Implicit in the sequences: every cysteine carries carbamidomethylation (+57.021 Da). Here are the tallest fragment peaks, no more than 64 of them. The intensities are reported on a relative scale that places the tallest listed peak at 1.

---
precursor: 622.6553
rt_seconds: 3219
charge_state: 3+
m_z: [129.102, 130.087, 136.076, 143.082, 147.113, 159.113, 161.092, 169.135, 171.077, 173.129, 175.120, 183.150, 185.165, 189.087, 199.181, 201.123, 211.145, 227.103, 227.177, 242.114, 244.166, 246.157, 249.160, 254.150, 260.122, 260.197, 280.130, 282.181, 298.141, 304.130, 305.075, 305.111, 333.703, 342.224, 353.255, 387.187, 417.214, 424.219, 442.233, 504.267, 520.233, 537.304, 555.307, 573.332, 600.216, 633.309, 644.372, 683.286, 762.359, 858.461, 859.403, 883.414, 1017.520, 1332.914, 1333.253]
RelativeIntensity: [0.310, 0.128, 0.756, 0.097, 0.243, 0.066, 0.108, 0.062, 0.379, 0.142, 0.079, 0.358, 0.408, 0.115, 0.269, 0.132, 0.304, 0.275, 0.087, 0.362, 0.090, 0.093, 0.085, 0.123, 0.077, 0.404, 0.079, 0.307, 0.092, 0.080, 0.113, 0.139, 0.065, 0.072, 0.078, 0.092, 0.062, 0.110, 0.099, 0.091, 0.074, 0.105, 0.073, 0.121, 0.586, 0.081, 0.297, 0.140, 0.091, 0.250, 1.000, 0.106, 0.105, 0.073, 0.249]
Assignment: STAISLYGTLPEEEDIK
Chance of being right: 99%
Formula: C82H132N18O31
Calculated monoisotopic mass: 1864.9306 Da
Precursor error: +7.2 ppm
Intensity explained: 47%
Protein's organism: Sordaria macrospora
Explained peaks: 129.102 y1-H2O; 130.087 y1-NH3; 136.076 Imm-Y; 147.113 y1; 161.092 a2; 171.077 b2-H2O; 189.087 b2; 242.114 b3-H2O; 260.122 b3; 260.197 y2; 442.233 b5-H2O; 504.267 y4; 600.216 internal PEEED; 633.309 y5; 762.359 y6; 859.403 y7

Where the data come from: The sample was prepared from Sordaria macrospora. Protease: trypsin. Spectra from Q Exactive HF, fragmentation method HCD.